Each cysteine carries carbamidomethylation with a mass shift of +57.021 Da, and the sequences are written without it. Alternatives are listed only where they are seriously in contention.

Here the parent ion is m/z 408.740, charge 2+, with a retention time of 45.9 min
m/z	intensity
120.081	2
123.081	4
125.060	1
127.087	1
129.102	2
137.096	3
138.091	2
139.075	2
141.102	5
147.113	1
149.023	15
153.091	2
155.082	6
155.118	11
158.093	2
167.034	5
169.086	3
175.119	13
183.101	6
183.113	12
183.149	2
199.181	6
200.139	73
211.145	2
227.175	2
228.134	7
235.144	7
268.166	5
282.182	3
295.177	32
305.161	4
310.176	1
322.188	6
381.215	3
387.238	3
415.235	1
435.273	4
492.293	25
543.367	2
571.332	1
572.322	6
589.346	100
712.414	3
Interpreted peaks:
175.119 y1 +R
322.188 y2 +F
435.273 y3 +I
492.293 y4 +G
589.346 y5 +P
295.177 y5++
228.134 b2 +NL
158.093 y1-NH3
305.161 y2-NH3
572.322 y5-NH3
200.139 a2
127.087 int(PG-CO)
155.082 int(PG)
183.149 int(LP-CO)
211.145 int(LP)
268.166 int(LPG)
415.235 int(PGIF)
120.081 Imm-F
Leading candidate: NLPGIFR
Match confidence: firm, 99%
Could also be: none
Molecular formula: C38H61N11O9 | Share of listed intensity explained: 74% | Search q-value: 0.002 | Precursor neutral mass: 815.465 Da | Cleavage: one end was not made by the enzyme

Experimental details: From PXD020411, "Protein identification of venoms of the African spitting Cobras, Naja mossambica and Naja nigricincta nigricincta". Species in the dataset: Naja mossambica and Naja nigricincta nigricincta. Proteomic identification of the crude venoms of two southern African spitting cobras, Naja mossambica and Naja nigricincta nigricincta. Venoms were analysed after silver-stained or unstained SDS-PAGE with in-gel digestion, after acetonitrile precipitation with in-solution digestion, or without digestion; unstained gel samples were re-run with precursor exclusion lists to increase identifications. Experimental condition: material: venom; extract: unstained SDS-PAGE, in-gel trypsin digestion; method: DDA re-run with precursor exclusion list. Protein digestion was performed with trypsin.